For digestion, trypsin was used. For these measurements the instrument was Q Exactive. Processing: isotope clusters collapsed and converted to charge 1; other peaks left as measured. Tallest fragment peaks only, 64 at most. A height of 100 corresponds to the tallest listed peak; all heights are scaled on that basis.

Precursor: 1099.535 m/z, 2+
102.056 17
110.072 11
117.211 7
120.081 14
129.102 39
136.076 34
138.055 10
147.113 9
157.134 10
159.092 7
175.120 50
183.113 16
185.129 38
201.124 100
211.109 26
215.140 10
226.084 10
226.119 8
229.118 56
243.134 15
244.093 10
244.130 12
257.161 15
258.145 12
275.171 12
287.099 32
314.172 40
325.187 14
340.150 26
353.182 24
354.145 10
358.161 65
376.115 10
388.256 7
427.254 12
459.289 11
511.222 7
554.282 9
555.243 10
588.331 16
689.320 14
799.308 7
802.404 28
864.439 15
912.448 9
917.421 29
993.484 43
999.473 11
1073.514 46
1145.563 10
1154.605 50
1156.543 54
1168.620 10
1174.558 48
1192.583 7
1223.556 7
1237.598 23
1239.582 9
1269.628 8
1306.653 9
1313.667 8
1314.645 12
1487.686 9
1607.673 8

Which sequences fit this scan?
#1 EVELTNDQLYEEFEAIQK [strong]

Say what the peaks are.
a1+ = 102.056; imm. F = 120.081; y1-H2O+ = 129.102; imm. Y = 136.076; y1+ = 147.113; internal AI-CO = 157.134; internal AI = 185.129; a2+ = 201.124; b2-H2O+ = 211.109; internal LT = 215.140; b2+ = 229.118; internal EL = 243.134; internal DQ = 244.093; y2-H2O+ = 257.161; y2-NH3+ = 258.145; y2+ = 275.171; internal EAI = 314.172; b3-H2O+ = 340.150; b3+ = 358.161; y3+ = 388.256; y4+ = 459.289; b5-H2O+ = 554.282; y5+ = 588.331; y7+ = 864.439; y15-NH3++ = 912.448; y8+ = 993.484; y9+ = 1156.543; y10+ = 1269.628

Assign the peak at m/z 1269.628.
The ion at m/z 1269.628 is y10+, corresponding to the last 10 residues (LYEEFEAIQK), charge 1+.

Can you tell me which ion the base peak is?
Peak m/z 201.124 -> a2+: the first 2 residues (EV), charge 1+, minus CO.

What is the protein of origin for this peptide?
Expression site-associated gene 7 (ESAG7) protein (Tb427.BES28.2, B3GVH0), residues 319 to 336 (other genes whose proteins hold it: 4).